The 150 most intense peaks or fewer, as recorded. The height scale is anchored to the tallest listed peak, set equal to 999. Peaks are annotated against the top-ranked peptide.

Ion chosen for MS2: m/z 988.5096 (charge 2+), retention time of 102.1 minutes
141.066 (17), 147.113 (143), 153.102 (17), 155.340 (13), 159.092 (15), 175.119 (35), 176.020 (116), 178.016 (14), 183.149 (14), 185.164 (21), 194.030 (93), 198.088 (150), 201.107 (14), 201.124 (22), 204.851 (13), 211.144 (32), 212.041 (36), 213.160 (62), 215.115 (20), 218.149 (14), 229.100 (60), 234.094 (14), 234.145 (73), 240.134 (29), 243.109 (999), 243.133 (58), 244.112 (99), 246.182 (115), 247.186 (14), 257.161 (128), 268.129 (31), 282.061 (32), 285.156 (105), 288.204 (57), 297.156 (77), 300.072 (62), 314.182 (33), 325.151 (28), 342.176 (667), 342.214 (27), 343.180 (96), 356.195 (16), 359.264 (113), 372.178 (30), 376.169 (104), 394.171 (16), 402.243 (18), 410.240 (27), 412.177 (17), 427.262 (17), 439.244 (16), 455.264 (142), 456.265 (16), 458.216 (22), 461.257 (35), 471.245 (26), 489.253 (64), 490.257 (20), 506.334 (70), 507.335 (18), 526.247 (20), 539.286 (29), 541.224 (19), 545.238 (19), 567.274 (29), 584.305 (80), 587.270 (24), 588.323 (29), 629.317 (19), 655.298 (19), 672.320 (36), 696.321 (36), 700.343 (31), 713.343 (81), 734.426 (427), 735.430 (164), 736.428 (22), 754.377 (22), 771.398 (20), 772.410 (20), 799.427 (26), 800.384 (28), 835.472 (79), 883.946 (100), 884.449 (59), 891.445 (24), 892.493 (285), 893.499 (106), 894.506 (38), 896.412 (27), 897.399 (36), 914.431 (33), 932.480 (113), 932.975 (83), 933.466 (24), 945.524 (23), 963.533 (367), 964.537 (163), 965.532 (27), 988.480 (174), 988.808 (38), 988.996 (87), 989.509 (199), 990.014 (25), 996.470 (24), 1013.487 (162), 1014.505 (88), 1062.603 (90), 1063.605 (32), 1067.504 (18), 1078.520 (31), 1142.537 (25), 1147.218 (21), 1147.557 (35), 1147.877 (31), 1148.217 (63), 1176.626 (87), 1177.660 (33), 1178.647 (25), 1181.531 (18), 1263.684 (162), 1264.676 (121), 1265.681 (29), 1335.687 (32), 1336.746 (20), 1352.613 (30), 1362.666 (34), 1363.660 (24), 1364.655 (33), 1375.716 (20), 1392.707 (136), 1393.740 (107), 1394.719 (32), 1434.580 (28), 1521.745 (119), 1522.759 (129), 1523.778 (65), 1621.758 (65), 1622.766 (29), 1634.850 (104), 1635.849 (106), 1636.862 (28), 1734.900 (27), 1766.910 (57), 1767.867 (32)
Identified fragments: 147.113 y1, 246.182 y2, 359.264 y3, 506.334 y4, 734.426 y6, 835.472 y7, 892.493 y8, 963.533 y9, 1062.603 y10, 1176.626 y11, 1263.684 y12, 1392.707 y13, 1521.745 y14, 1634.850 y15, 243.109 b2, 342.176 b3, 455.264 b4, 584.305 b5, 713.343 b6, 800.384 b7, 914.431 b8, 1013.487 b9, 945.524 y9-H2O, 1375.716 y13-NH3, 325.151 b3-NH3, 567.274 b5-NH3, 696.321 b6-NH3, 896.412 b8-H2O, 897.399 b8-NH3, 996.470 b9-NH3, 1067.504 b10-NH3, 215.115 a2, 314.182 a3, 185.164 int(VL-CO), 201.107 int(PM-CO), 213.160 int(VL), 229.100 int(PM), 243.133 int(LE), 285.156 int(NVA), 372.178 int(LEE), 376.169 int(PMF), 471.245 int(VLEE), 489.253 int(PMFI), 588.323 int(PMFIV), 244.112 b2 M+1, 247.186 y2 M+1, 343.180 b3 M+1, 456.265 b4 M+1, 490.257 int(PMFI) M+1, 507.335 y4 M+1, 735.430 y6 M+1, 736.428 y6 M+2, 893.499 y8 M+1, 894.506 y8 M+2, 964.537 y9 M+1, 965.532 y9 M+2, 1063.605 y10 M+1, 1264.676 y12 M+1, 1265.681 y12 M+2, 1522.759 y14 M+1, 1635.849 y15 M+1, 1636.862 y15 M+2
Ranked matches:
  (cam)-GQVLEESNVAGTPMFIVK 70%
Observed mass: 1975.005 Da

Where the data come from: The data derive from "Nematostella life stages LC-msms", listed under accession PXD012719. Sampled organism(s): Nematostella vectensis. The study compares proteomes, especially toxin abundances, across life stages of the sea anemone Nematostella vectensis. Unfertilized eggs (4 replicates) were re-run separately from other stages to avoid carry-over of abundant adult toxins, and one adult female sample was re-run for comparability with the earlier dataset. Proteins were cut into peptides with trypsin. Note that the data were acquired on Q Exactive with HCD fragmentation.